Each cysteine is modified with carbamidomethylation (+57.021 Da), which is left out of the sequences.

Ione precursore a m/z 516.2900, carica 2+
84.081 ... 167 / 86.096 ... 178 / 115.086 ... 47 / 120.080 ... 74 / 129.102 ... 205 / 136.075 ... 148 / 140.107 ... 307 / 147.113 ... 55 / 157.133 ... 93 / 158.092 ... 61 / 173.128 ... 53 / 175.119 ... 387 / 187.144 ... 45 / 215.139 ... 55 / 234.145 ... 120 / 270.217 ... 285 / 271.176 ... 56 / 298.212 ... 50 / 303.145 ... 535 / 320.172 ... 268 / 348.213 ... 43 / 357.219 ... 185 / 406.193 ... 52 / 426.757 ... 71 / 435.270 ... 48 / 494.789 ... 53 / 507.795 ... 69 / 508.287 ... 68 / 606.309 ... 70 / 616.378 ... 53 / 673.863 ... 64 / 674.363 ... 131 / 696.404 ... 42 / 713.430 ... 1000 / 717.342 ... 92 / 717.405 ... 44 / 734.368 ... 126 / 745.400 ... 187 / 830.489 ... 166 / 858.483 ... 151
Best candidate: K(prop)IQSLGDSK (confidence 0.75)
Precursor neutral mass: 1030.565 Da
Peak identities: imm K-NH3 (84.081); imm L/I (86.096); y1-H2O (129.102); y1 (147.113); a1 (157.133); y2 (234.145); a2 (270.217); b2 (298.212); y4 (406.193); y6 (606.309); y7-NH3 (717.342); y7 (734.368)

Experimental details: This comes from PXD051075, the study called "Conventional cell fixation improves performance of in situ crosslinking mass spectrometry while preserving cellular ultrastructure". Organisms in this study: Escherichia coli and Homo sapiens. Sample details: strain: A549; material: cells; treatment: 4% formaldehyde fixation; dose: 1 mM labeling reagent; time: 30 min labeling; medium: Ham's F-12K with 10% FBS. Enzyme used for proteolysis: trypsin. Mass spectrometer: Orbitrap Eclipse. Fragmentation method: HCD.